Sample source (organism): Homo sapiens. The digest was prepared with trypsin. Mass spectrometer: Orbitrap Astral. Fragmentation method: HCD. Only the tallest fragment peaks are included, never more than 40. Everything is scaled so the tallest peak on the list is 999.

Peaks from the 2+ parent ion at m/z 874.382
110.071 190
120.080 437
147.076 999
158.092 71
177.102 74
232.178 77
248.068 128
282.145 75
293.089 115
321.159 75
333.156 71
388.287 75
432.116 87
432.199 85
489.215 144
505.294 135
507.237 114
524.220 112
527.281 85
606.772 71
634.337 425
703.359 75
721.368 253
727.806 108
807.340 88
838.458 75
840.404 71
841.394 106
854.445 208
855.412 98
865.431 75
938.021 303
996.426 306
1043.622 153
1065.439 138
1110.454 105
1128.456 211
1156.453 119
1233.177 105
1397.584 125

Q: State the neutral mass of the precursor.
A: By the relation M = (m/z − 1.00728) × 2, M is 1746.749 Da.

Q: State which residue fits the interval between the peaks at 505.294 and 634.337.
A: A residue mass of 129.043, that of glutamate (E), matches the observed gap of 129.043.

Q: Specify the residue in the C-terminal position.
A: The residue is glutamine (Q).

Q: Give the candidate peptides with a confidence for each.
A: {"[+304.2071]-EAESC[+57.0215]DC[+57.0215]LQGFQ": "99%"}

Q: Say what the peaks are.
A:
Imm-F: 120.080
y1: 147.076
internal-SC[+57.0215]: 248.068
y3-18: 333.156
b2: 505.294
b3: 634.337
b4-18: 703.359
b4: 721.368
b6: 996.426
a7: 1128.456
b7: 1156.453